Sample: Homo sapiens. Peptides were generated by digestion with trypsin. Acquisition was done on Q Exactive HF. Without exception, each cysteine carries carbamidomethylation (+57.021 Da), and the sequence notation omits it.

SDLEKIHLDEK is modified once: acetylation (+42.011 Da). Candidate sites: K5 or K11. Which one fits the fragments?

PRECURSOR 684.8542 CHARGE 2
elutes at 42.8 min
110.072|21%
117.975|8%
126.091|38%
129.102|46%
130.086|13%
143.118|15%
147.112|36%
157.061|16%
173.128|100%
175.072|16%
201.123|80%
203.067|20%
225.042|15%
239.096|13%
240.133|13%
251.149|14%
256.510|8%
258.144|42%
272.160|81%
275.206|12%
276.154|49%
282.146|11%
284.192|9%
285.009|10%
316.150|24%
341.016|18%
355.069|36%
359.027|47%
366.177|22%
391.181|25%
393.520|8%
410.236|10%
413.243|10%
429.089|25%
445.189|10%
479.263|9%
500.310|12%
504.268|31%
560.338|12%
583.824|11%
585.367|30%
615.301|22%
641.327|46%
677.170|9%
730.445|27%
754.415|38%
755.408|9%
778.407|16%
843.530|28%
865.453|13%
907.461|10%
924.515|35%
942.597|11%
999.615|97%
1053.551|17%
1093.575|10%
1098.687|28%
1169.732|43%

The modified residue is K5: SDLEK(+42.01)IHLDEK. The ion evidence from y1 at 147.112, y2 at 276.154 and y6 at 754.415 matches a modified K5 and not a modification on K11.

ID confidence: 0.99
Peak identities:
  147.112 y1
  276.154 y2
  391.181 y3
  504.268 y4
  641.327 y5
  754.415 y6
  924.515 y7
  1053.551 y8
  583.824 y9++
  203.067 b2
  316.150 b3
  445.189 b4
  615.301 b5
  865.453 b7
  129.102 y1-H2O
  130.086 y1-NH3
  258.144 y2-H2O
  175.072 a2
  366.177 int(HLD)
  413.243 int(LEK(+42.01))
  479.263 int(IHLD)
  110.072 immonium H
  126.091 immonium K(ac)-NH3
  143.118 immonium K(ac)